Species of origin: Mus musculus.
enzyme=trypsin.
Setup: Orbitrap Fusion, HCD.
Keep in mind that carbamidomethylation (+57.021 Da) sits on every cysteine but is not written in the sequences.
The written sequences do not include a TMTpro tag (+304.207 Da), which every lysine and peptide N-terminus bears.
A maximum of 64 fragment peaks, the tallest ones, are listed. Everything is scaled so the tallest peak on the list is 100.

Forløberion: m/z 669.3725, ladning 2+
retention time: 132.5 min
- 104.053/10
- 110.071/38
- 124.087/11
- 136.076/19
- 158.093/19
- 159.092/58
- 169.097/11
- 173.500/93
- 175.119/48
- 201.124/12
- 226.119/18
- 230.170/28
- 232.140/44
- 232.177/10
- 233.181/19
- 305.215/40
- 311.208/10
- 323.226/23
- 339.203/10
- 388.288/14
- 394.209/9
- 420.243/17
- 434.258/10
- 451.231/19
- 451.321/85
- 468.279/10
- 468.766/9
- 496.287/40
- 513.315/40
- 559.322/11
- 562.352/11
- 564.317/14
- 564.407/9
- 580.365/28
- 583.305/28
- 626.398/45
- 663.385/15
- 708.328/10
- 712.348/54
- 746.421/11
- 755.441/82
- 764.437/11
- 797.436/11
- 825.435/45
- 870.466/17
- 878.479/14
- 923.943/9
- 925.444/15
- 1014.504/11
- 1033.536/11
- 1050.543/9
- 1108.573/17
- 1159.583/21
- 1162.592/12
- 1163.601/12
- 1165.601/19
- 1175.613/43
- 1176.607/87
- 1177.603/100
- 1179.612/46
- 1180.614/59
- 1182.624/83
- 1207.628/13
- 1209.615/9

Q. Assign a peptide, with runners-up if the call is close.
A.
* YDEIPAGLR: 99%

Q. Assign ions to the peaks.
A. {"y1": 175.119, "y5": 513.315, "y6": 626.398, "y7": 755.441, "y8": 870.466, "b1": 468.279, "b2": 583.305, "b3": 712.348, "b4": 825.435, "b7": 1050.543, "y1-NH3": 158.093, "y5-NH3": 496.287, "a4": 797.436, "PAG internal": 226.119, "IPAG internal": 339.203, "immonium Y": 136.076, "intact tag": 305.215}

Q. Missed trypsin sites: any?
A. None were missed.